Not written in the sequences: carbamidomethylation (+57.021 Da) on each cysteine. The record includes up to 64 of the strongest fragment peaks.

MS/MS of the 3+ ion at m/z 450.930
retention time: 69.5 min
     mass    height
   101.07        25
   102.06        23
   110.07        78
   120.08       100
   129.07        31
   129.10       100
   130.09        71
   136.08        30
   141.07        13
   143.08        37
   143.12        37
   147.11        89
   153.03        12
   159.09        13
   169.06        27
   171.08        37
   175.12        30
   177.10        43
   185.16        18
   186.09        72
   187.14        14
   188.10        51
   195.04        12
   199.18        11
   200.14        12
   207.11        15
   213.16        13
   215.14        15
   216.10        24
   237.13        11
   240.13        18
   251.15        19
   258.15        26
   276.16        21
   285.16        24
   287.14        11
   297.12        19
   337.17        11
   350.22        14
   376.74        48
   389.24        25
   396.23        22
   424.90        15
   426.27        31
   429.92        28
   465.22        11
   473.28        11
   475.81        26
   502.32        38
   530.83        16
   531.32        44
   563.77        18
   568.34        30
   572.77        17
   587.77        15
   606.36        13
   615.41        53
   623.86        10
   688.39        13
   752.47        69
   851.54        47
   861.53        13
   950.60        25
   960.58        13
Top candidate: NTGQVVHLLLEK
Probability correct: 0.99
Close rivals: none
Calculated monoisotopic mass: 1349.7667 Da
Cleavages seen: 9 of 11
Protein: Tyrosine-protein phosphatase non-receptor type 13 (PTPN13, Q12923)
Protein positions: 1440-1451
Species: Homo sapiens
Order taken from the database: N1-T2, G3-Q4
Annotated peaks: imm Q = 101.07, imm E = 102.06, imm H = 110.07, y1-H2O = 129.10, y1-NH3 = 130.09, y1 = 147.11, internal GQ = 186.09, a2 = 188.10, b2 = 216.10, internal VH = 237.13, internal HL = 251.15, y2-H2O = 258.15, y2 = 276.16, internal GQV = 285.16, internal TGQ = 287.14, internal VHL = 350.22, y6++ = 376.74, y3 = 389.24, y7++ = 426.27, y8++ = 475.81, y4 = 502.32, y9-H2O++ = 530.83, y9-NH3++ = 531.32, y10++ = 568.34, y5 = 615.41, y6 = 752.47, y7 = 851.54, y8 = 950.60

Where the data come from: This one is from Homo sapiens. The sample: material: cells; extract: anti-Flag immunoprecipitation. The digest was prepared with trypsin. Instrument: Q Exactive HF, HCD.